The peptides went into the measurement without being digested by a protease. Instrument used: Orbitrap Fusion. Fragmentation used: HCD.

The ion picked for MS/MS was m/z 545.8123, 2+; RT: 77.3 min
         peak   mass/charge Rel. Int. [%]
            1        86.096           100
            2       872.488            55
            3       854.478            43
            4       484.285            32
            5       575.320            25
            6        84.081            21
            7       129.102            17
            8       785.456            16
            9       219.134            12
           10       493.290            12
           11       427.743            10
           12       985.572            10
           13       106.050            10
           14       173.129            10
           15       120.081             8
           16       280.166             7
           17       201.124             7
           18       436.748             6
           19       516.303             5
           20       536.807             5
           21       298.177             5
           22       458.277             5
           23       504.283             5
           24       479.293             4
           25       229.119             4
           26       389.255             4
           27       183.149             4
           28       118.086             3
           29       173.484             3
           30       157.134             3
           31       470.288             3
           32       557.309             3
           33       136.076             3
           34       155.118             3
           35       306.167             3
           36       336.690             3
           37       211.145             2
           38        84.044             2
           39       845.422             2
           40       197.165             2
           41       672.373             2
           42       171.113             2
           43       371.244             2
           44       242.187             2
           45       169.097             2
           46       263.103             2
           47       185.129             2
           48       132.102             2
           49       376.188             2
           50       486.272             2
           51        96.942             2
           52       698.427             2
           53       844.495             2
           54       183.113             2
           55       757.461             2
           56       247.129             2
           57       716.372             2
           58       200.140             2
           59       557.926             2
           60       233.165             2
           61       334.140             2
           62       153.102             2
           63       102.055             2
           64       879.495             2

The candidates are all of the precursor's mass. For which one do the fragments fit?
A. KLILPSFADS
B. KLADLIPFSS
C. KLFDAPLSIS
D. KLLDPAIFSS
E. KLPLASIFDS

Answer: C

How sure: very high, 99%
Assignments: 106.050 (y1), 219.134 (y2), 306.167 (y3), 516.303 (y5), 242.187 (b2), 389.255 (b3), 504.283 (b4), 575.320 (b5), 672.373 (b6), 336.690 (b6++), 785.456 (b7), 872.488 (b8), 436.748 (b8++), 985.572 (b9), 493.290 (b9++), 201.124 (y2-H2O), 371.244 (b3-H2O), 486.272 (b4-H2O), 557.309 (b5-H2O), 854.478 (b8-H2O), 427.743 (b8-H2O++), 484.285 (b9-H2O++), 757.461 (a7), 844.495 (a8), 536.807 (p-H2O++), 169.097 (int AP), 183.149 (int PL-CO), 211.145 (int PL), 263.103 (int FD), 280.166 (int PLS-H2O), 298.177 (int PLS), 334.140 (int FDA), 376.188 (int LFD), 84.081 (imm. K-NH3), 86.096 (imm. L/I), 120.081 (imm. F)